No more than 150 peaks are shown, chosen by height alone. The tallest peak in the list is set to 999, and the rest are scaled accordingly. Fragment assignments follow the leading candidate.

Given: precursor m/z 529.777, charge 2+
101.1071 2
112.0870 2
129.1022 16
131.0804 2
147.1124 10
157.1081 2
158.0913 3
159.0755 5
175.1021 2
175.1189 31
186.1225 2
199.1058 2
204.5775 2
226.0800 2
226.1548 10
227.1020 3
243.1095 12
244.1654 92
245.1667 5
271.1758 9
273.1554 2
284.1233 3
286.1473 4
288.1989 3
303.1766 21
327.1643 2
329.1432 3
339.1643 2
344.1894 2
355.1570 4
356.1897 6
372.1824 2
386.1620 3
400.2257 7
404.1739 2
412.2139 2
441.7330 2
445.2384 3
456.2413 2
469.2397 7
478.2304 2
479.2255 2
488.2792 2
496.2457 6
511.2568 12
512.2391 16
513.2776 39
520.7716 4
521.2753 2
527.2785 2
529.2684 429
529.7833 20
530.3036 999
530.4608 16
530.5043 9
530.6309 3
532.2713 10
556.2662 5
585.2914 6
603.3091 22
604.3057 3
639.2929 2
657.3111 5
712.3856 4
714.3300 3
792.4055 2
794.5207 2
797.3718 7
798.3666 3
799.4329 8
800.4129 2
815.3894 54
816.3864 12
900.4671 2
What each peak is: 147.1124 = y1; 244.1654 = y2; 456.2413 = y4; 527.2785 = y5; 712.3856 = y7; 799.4329 = y8; 400.2257 = y8^2; 900.4671 = y9; 159.0755 = b2; 404.1739 = b5; 532.2713 = b6; 603.3091 = b7; 815.3894 = b9; 129.1022 = y1-H2O; 226.1548 = y2-H2O; 441.7330 = y9-H2O^2; 329.1432 = b4-H2O; 386.1620 = b5-H2O; 585.2914 = b7-H2O; 797.3718 = b9-H2O; 131.0804 = a2; 520.7716 = parent-H2O^2; 186.1225 = int. GK; 273.1554 = int. SGK; 284.1233 = int. APD; 344.1894 = int. SGKA; 101.1071 = immonium K; 245.1667 = y2 isotope; 521.2753 = parent-H2O^2 isotope; 816.3864 = b9 isotope
Peptide candidates:
1. TGTSGKAPDPK 0.99
Formula: C44H75N13O17
Monoisotopic mass: 1057.5404 Da
Cleavages seen: 8 of 10
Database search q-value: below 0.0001
Protein: Tetratricopeptide TPR_2 repeat protein (Amuc_0025, B2UL83)
Protein positions: 586-596
Observed mass: 1057.539 Da

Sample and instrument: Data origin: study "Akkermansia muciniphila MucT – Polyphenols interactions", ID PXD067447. In terms of species, the sample is from Akkermansia muciniphila ATCC BAA-835. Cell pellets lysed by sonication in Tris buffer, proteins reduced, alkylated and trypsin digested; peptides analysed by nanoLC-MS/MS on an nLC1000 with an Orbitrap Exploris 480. Digested with trypsin. Precursors were fragmented using HCD; instrument: Orbitrap Exploris 480.